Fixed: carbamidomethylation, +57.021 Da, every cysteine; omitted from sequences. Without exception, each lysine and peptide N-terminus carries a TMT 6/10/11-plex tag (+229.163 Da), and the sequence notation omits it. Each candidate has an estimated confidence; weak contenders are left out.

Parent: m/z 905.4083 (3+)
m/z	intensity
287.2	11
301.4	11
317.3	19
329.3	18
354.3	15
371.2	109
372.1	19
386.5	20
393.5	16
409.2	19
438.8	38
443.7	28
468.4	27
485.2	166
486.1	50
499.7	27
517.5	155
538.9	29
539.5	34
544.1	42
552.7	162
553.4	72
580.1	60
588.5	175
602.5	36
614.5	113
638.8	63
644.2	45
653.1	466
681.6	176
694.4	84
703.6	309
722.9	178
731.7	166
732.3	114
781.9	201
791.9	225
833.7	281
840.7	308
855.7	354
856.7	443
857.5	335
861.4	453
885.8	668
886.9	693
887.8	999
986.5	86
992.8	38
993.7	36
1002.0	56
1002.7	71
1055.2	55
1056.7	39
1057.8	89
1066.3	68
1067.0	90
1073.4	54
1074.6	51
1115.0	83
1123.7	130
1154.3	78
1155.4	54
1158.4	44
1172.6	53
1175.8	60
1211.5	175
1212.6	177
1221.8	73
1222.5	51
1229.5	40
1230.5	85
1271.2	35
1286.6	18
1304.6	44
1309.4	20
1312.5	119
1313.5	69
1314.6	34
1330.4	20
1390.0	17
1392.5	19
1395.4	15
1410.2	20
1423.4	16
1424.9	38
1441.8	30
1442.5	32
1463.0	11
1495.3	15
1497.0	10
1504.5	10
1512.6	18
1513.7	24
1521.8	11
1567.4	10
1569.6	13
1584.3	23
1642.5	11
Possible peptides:
1. SREQSSEAAETGVS[Phospho]ENEENPVR - more likely than not
2. SREQSSEAAET[Phospho]GVSENEENPVR - less likely
Positional isomers that this scan does not fully resolve.
Organism: Homo sapiens
Annotation, assuming the first: {"371.2": "y3", "372.1": "y3 isotope", "485.2": "y4", "486.1": "y4 isotope", "517.5": "b7++", "552.7": "b8++", "588.5": "b9++", "602.5": "b3", "614.5": "y5", "653.1": "b10++", "694.4": "b11-H2O++", "703.6": "b11++", "722.9": "b12-H2O++", "731.7": "b12++", "986.5": "y8 or b16++", "992.8": "y18++", "1002.0": "b17-H3PO4++", "1123.7": "b19-H3PO4++", "1211.5": "y11-H3PO4", "1221.8": "b21-H3PO4++", "1304.6": "b10", "1309.4": "y11", "1312.5": "y12-H3PO4", "1313.5": "y12-H3PO4 isotope", "1441.8": "y13-H3PO4", "1512.6": "y14-H3PO4"}

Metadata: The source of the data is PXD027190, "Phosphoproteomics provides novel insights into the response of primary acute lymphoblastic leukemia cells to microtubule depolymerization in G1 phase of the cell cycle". Species sampled: Homo sapiens. The sample: strain: ALL-5 primary acute lymphoblastic leukemia cells; material: cells (G1 phase, elutriated); health: acute lymphoblastic leukemia; medium: Iscove's Modified Dulbecco's Medium with supplements; extract: phosphopeptide enriched (TiO2 and Fe-NTA). Protease for the digest: trypsin. The measurements were made on Orbitrap Fusion Lumos. Fragment masses are of low resolution, good to about 0.5 m/z.